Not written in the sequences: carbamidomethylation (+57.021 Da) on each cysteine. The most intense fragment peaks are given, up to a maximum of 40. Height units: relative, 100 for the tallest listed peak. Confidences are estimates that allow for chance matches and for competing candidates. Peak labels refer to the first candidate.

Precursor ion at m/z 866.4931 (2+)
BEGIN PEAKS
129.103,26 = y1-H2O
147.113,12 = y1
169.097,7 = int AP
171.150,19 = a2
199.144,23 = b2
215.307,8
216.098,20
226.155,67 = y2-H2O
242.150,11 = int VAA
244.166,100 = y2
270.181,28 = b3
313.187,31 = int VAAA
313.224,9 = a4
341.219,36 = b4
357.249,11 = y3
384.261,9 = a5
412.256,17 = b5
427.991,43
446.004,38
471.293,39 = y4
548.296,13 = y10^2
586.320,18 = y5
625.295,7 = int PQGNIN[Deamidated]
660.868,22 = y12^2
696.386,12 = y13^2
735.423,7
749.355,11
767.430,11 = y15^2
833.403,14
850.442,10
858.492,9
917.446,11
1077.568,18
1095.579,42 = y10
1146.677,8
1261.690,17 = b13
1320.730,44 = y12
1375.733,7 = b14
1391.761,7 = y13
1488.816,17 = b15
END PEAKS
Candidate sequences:
- VVAAAPKPQGNIN[Deamidated]NLPK	99%
Modifications: deamidation on N13 | Protein: RxLR effector protein (Esi_0022_0100, D8LIG5) | Species: Ectocarpus siliculosus | Neutral mass: 1730.972 Da | Order not shown by the fragments: P6-K7, P8-I12

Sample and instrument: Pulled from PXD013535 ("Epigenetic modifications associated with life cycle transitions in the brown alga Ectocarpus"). The material is from Ectocarpus siliculosus. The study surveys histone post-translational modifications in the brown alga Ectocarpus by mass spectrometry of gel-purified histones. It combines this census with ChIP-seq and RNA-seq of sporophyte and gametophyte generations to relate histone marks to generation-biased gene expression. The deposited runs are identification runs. Recorded for this sample: strain: Ec32; material: histones from isolated nuclei; extract: acid-extracted histones, SDS-PAGE gel band, protease digest. Peptides were produced with trypsin as the protease. Measured on Q Exactive HF-X (HCD).